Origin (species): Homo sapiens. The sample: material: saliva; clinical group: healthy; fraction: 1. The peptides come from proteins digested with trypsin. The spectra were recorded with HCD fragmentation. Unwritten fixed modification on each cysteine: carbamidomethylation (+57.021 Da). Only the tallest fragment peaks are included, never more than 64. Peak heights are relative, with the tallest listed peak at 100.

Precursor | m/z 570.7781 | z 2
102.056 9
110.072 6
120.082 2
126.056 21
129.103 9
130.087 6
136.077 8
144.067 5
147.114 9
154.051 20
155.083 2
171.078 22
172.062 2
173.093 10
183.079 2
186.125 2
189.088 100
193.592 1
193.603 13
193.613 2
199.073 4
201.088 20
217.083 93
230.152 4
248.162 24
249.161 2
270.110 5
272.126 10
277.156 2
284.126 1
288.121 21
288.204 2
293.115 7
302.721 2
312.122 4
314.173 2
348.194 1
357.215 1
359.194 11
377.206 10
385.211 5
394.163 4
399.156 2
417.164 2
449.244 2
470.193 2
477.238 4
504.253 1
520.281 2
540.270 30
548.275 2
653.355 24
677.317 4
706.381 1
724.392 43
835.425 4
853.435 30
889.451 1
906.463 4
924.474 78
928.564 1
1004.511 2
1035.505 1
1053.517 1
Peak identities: 147.11: y1 | 248.16: y2 | 377.21: y3 | 540.27: y4 | 653.36: y5 | 724.39: y6 | 853.44: y7 | 924.47: y8 | 1053.52: y9 | 217.08: b2 | 288.12: b3 | 417.16: b4 | 129.10: y1-H2O | 130.09: y1-NH3 | 230.15: y2-H2O | 359.19: y3-H2O | 706.38: y6-H2O | 835.43: y7-H2O | 906.46: y8-H2O | 1035.51: y9-H2O | 199.07: b2-H2O | 270.11: b3-H2O | 399.16: b4-H2O | 470.19: b5-H2O | 189.09: a2 | 173.09: EA-CO internal | 183.08: EA-H2O internal | 201.09: EA internal | 249.16: LY-CO internal | 272.13: AEA internal | 277.16: LY internal | 293.12: YQ[+0.9840] internal | 314.17: EAL internal | 348.19: ALY internal | 385.21: AEAL internal | 394.16: YQ[+0.9840]T internal | 477.24: EALY internal | 102.06: imm(E) | 136.08: imm(Y)
Peptide candidates:
  SEAEALYQ[+0.9840]TK [0.99]
Formula: C49H77N11O20 | Calculated monoisotopic mass: 1139.5346 Da | Backbone bonds with an ion: 9 of 9 | Source protein: Keratin, type II cytoskeletal 2 oral (KRT76, Q01546) | Taxon: Homo sapiens